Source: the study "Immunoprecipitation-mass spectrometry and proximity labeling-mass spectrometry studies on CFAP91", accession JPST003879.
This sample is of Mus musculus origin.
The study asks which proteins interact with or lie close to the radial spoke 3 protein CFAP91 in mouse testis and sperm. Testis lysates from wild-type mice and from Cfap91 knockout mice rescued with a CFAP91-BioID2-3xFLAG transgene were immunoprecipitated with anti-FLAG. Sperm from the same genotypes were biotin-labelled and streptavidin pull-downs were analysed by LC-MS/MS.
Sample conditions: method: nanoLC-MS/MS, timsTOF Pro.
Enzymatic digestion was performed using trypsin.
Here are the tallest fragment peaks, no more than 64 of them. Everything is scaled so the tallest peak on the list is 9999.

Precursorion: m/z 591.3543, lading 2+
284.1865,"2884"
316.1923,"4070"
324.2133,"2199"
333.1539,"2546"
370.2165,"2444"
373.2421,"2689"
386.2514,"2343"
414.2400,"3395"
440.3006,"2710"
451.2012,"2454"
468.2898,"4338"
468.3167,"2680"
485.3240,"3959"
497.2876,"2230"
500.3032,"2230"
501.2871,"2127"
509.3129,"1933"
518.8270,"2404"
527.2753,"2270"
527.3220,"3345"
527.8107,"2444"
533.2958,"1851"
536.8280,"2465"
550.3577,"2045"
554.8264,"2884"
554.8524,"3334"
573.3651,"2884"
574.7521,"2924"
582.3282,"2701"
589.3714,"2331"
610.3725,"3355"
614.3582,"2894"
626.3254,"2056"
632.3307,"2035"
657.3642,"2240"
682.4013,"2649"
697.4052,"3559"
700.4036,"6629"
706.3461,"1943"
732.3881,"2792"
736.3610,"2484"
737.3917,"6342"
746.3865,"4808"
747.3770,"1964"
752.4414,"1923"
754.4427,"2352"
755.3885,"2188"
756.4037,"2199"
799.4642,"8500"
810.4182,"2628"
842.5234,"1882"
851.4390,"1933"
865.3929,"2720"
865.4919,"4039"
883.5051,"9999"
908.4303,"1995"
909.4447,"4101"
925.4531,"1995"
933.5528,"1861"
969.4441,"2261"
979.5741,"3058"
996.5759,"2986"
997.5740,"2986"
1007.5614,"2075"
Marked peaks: 414.24: internal VSQV; 468.29: b4-NH3; 610.37: y5; 682.40: b6-H2O; 697.41: y6; 700.40: b6; 799.46: b7; 865.49: y8-H2O; 883.51: y8; 979.57: y9-NH3; 996.58: y9; 997.57: y9 isotope
Sequence: (cam)-KLSVSQVVHK [0.75]; alternatively K(cam)LSVSQVVHK [0.15]
Organism: Mus musculus | Precursor neutral mass: 1180.694 Da